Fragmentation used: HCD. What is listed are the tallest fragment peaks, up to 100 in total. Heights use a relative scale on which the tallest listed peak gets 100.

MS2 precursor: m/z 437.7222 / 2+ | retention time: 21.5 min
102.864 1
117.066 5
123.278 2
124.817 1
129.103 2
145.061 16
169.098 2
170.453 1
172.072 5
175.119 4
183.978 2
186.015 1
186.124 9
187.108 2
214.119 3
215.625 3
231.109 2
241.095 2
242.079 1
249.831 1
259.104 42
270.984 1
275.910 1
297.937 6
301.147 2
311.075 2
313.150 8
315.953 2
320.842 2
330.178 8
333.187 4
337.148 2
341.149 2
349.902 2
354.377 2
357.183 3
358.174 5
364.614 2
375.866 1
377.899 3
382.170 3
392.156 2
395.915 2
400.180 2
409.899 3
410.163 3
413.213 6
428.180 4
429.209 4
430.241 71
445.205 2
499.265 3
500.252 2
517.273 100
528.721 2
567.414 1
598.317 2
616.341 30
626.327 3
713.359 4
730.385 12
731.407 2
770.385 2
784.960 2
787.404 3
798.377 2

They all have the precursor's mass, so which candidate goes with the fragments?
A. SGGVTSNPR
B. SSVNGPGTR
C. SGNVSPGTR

C, namely SGNVSPGTR.

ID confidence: almost certain, 99%
Identified fragments:
m/z 117.066: a2
m/z 145.061: b2
m/z 169.098: internal VS-H2O
m/z 172.072: internal GN
m/z 175.119: y1
m/z 186.124: internal NV-CO
m/z 187.108: internal VS
m/z 214.119: internal NV
m/z 215.625: y4++
m/z 231.109: a3
m/z 241.095: b3-H2O
m/z 242.079: b3-NH3
m/z 259.104: b3
m/z 330.178: a4
m/z 333.187: y3
m/z 341.149: b4-NH3
m/z 357.183: y7-NH3++
m/z 358.174: b4
m/z 413.213: y4-NH3
m/z 428.180: b5-NH3
m/z 429.209: precursor-NH3++
m/z 430.241: y4
m/z 445.205: b5
m/z 499.265: y5-H2O
m/z 517.273: y5
m/z 616.341: y6
m/z 713.359: y7-NH3
m/z 730.385: y7
m/z 770.385: y8-NH3
m/z 787.404: y8